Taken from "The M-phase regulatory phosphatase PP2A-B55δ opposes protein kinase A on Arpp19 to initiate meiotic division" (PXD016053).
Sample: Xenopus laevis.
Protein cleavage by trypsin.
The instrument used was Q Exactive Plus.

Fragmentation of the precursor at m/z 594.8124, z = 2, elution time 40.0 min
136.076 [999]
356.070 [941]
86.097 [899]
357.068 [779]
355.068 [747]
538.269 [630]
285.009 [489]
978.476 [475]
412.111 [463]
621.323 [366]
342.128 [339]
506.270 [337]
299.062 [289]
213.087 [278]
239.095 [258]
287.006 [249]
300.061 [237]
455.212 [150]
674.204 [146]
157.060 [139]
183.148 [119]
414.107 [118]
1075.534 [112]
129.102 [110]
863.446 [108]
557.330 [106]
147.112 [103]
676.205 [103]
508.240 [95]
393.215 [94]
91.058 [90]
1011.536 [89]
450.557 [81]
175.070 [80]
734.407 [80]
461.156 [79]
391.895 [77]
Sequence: IPDEIIDM(ox)VK
Match probability: 99%
Other candidates: nothing close
Modifications: oxidation on M8
Precursor mass error: -0.4 ppm
Intensity explained: 39%
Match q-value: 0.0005
Precursor neutral mass: 1187.610 Da
Order not fixed by the main ion series: M8-V9
Peak labels: 86.10 immonium L/I, 129.10 y1-H2O, 147.11 y1, 183.15 a2, 342.13 internal PDE, 393.22 y3, 455.21 b4, 506.27 y9-CH4SO++, 508.24 y4, 538.27 y9++, 557.33 y5-CH4SO, 621.32 y5, 734.41 y6, 863.45 y7, 978.48 y8, 1011.54 y9-CH4SO, 1075.53 y9